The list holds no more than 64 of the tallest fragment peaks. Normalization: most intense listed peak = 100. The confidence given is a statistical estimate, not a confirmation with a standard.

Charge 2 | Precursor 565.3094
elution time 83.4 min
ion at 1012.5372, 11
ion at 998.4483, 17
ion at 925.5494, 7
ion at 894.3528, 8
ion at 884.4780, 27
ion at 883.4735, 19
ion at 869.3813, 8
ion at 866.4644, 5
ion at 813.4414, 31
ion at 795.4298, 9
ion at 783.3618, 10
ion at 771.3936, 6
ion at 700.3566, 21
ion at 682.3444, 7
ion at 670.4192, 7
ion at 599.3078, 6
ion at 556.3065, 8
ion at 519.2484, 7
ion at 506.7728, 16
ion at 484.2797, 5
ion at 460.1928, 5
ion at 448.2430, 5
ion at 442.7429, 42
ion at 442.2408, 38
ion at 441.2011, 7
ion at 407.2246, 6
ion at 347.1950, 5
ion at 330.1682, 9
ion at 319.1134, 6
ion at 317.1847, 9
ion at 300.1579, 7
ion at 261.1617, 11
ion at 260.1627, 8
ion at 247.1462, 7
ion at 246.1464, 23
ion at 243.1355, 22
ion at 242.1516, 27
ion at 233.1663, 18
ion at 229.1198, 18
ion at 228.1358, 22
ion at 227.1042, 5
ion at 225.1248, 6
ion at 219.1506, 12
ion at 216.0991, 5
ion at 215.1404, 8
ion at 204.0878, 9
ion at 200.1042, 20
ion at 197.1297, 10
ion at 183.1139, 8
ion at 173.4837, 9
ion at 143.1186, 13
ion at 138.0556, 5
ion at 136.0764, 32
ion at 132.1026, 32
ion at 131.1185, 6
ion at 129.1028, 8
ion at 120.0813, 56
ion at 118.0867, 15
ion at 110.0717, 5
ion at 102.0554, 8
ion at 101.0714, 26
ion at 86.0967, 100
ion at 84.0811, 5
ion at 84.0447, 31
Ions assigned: y1 +V 118.0867, y2 +Q 246.1464, y3 +A 317.1847, b2 +IQ 242.1516, b4 +LE 484.2797, b5 +D 599.3078, b6 +T 700.3566, b7 +L 813.4414, b8 +A 884.4780, b9 +Q 1012.5372, y2-H2O 228.1358, y2-NH3 229.1198, y3-NH3 300.1579, b2-NH3 225.1248, b6-H2O 682.3444, b7-H2O 795.4298, b8-H2O 866.4644, parent-H2O^2+ 556.3065, internal DTL 330.1682, imm(E-H2O) 84.0447, imm(L/I) 86.0967, imm(Q) 101.0714, imm(E) 102.0554
Best match: IQLEDTLAQV
Conf.: 0.99
Other candidates: none
Modifications: none; Residues the ladder does not order: I1-Q2, L3-E4
Probable second peptide in the scan: FLEEYTSQL [z=2] - y1 132.1026, y2 260.1627, b2 261.1617, y3 347.1950, y4 448.2430, b4 519.2484, b6 783.3618, b8 998.4483

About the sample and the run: This one is from Homo sapiens. No protease was used to prepare these peptides. Spectra from Orbitrap Fusion, fragmentation method HCD.